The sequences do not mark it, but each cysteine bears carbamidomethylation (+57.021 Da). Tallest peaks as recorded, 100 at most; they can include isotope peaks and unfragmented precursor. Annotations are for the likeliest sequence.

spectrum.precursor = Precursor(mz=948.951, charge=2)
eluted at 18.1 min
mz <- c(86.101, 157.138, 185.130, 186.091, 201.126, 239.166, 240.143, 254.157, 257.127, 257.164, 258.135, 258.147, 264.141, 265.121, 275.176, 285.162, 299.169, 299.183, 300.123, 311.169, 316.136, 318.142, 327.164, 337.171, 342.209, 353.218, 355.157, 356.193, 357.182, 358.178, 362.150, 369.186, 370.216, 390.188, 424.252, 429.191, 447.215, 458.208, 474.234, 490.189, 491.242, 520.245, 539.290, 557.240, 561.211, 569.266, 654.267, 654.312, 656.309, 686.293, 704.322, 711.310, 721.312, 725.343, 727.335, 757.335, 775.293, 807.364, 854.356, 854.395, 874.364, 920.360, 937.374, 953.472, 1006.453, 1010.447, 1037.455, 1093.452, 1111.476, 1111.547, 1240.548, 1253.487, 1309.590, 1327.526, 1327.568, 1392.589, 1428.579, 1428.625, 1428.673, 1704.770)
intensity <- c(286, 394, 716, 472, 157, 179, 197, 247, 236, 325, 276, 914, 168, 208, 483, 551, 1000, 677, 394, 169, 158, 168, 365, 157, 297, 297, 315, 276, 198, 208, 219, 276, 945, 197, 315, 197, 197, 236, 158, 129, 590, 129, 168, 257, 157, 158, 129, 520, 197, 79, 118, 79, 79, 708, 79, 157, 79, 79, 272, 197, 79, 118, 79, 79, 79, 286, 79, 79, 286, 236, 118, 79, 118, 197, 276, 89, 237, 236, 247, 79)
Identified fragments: y2 275.176; y3 390.188; y4 491.242; y5 654.312; y6 725.343; y7 854.395; y8 953.472; y9 1010.447; y10 1111.547; y11 1240.548; y12 1327.568; y13 1428.625; b2 185.130; b3 299.169; b4 370.216; y2-H2O 257.164; y2-NH3 258.147; y4-NH3 474.234; y12-H2O 1309.590; a2 157.138; a4 342.209
Best match: AINAVTSETGVEAYTDQK, firm
Mods: none
Theoretical neutral mass: 1895.9113 Da
Intensity explained: 43%
Backbone bonds with an ion: 15 of 17
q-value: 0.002
Organism: Helicobacter pylori
Order not shown by the fragments: A1-I2, Q17-K18

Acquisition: Recorded for this sample: organism: Helicobacter pylori. Protein digestion was performed with trypsin.